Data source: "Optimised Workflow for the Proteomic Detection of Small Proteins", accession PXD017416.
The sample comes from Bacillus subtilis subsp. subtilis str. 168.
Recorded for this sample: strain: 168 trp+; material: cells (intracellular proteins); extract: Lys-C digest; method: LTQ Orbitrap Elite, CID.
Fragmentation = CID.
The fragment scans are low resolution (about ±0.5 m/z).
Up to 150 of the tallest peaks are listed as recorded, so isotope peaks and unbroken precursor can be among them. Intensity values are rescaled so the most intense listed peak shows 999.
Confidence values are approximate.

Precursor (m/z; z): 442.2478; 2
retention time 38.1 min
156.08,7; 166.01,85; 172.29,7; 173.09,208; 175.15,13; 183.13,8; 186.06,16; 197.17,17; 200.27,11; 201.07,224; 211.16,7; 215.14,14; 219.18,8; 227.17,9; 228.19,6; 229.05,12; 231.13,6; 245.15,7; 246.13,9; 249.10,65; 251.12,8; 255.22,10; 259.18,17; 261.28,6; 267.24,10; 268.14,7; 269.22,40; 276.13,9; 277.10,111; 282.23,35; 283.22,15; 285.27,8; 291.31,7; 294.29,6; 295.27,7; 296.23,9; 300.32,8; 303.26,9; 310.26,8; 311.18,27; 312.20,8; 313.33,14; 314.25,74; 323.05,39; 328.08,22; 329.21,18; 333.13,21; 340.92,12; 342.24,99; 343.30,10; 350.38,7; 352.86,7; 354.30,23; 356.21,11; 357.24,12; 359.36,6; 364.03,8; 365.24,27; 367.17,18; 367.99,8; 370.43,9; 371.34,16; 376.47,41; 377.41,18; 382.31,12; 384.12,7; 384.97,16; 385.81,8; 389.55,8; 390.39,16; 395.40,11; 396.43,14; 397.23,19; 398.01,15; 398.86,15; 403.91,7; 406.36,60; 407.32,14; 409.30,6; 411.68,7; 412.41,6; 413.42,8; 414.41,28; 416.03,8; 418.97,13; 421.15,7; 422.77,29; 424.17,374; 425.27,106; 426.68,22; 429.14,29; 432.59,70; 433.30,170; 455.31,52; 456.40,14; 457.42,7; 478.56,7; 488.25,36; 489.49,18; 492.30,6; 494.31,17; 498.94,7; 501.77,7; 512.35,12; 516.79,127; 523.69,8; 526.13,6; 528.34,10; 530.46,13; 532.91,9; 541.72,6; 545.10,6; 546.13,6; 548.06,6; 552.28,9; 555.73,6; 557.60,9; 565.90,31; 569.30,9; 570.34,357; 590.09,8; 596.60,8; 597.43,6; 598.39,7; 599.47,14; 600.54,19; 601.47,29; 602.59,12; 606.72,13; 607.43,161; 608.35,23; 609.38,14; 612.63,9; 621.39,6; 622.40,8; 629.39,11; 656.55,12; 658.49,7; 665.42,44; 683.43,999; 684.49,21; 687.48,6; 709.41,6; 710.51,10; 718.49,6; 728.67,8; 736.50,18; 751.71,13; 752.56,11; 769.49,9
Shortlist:
#1 SLIDTVVH (confident, 99%)
Modified residues: none; Calculated mass: 882.4811 Da; Precursor error: -0.0 ppm; Explained intensity: 46%; Backbone bonds with an ion: 4 of 7; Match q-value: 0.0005; From protein: Orotidine 5'-phosphate decarboxylase (pyrF, P25971); Protein positions: 139-146; Species: Bacillus subtilis
Ion assignments: y3 +VVH = 354.30, y4 +T = 455.31, y5 +D = 570.34, y6 +I = 683.43, y6++ = 342.24, b2 +SL = 201.07, b3 +I = 314.25, b4 +D = 429.14, y6-H2O = 665.42, a2 = 173.09, a6 = 601.47, parent-H2O++ = 433.30, y4 isotope = 456.40, y6 isotope = 684.49